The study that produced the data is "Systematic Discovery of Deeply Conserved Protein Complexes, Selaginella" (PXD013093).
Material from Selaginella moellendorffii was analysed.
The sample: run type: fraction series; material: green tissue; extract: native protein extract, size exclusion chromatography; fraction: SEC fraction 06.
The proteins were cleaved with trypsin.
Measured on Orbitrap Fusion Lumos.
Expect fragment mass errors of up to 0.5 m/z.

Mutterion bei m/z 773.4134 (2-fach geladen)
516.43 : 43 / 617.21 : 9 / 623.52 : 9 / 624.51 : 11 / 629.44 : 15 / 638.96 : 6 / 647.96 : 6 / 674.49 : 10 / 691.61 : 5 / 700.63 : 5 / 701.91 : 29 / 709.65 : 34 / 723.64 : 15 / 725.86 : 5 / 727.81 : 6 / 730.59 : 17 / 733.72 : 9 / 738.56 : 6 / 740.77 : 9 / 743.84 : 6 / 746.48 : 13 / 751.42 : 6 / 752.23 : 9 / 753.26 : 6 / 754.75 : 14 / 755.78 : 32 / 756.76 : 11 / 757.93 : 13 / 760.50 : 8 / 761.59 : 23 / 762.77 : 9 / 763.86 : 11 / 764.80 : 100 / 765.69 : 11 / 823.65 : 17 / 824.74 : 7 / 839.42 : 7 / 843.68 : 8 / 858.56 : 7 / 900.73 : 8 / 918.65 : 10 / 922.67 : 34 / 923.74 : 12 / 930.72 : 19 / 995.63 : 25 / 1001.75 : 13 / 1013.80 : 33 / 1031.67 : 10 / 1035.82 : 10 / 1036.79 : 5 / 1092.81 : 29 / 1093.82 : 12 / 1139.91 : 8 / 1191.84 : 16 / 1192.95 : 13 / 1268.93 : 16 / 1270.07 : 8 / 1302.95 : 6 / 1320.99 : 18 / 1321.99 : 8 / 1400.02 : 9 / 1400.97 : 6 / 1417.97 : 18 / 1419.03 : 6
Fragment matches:
- 623.52: y5+
- 823.65: y7+
- 922.67: y8+
- 1035.82: y9+
- 1092.81: y10+
- 1191.84: y11+
- 1320.99: y12+
- 1417.97: y13+
- 709.65: y13++
- 624.51: b6+
- 723.64: b7+
- 824.74: b8+
- 1139.91: b11+
- 1268.93: b12+
- 1400.02: b13+
- 1302.95: y12-H2O+
- 764.80: precursor-H2O++
- 1036.79: y9+ 13C
- 1093.82: y10+ 13C
- 1192.95: y11+ 13C
- 1270.07: b12+ 13C
- 1321.99: y12+ 13C
- 1419.03: y13+ 13C
First choice: KPEVGIVTVTDEMK
Match probability: 0.99
Chemical formula: C67H116N16O23S
Theoretical neutral mass: 1544.8120 Da